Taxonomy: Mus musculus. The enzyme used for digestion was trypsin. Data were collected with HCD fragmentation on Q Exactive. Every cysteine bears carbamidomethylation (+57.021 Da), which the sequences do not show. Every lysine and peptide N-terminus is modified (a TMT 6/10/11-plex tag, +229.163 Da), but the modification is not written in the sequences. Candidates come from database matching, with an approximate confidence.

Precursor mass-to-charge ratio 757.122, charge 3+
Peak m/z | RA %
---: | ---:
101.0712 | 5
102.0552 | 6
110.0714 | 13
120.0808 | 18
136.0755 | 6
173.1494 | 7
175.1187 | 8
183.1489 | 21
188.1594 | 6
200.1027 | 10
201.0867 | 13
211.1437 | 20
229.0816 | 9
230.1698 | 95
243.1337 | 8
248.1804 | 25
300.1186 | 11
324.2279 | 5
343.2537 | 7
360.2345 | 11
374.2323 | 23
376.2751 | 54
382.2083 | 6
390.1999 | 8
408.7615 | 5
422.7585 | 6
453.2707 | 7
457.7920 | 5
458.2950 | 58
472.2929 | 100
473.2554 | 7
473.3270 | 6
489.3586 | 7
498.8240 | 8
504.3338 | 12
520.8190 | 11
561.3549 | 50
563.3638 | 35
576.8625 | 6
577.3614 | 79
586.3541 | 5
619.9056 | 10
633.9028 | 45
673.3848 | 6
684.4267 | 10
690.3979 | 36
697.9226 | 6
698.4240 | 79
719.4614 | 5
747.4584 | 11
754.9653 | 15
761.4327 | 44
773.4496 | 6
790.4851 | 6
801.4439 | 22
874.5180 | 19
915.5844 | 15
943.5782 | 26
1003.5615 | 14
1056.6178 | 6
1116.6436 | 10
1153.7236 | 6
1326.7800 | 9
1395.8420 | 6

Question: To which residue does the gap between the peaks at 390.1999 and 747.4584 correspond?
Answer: The gap equals 357.2585 and corresponds to lysine (K) with a TMT 6/10/11-plex tag, which has a residue mass of 357.2579.

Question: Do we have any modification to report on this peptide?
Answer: Negative.

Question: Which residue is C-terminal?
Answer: K = lysine.

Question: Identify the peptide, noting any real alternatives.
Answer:
1. CKPVPLLELAEGQK [99%]

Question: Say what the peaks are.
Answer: b4++ (472.2929); whole tag (230.1698); b8++ (698.4240); b6++ (577.3614); y1 (376.2751); y3 (561.3549); b7++ (633.9028); y5 (761.4327); y4 (690.3979); b4 (943.5782); b2++ (374.2323); int. PL-CO (183.1489); int. PL (211.1437); y6 (874.5180); a4 (915.5844); b9++ (754.9653); y7 (1003.5615); int. AE (201.0867); y2 (504.3338); b5++ (520.8190); b2 (747.4584); y8 (1116.6436); y10 (1326.7800); b1 (390.1999); int. LE (243.1337); int. PLLE (453.2707); b3++ (422.7585); imm. E (102.0552); b10++ (790.4851); b6 (1153.7236); b8 (1395.8420); imm. Q (101.0712); a2 (719.4614); int. PLL (324.2279)

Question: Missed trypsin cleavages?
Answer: None present.

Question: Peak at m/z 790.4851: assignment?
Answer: The ion b10++ accounts for m/z 790.4851: the first 10 residues (CKPVPLLELA), charge 2+.

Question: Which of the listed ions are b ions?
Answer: b1, b2, b3, b4, b5, b6, b7, b8, b9 and b10.

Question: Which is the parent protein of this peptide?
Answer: Protein NEDD1 (Nedd1, P33215), residues 66 to 79.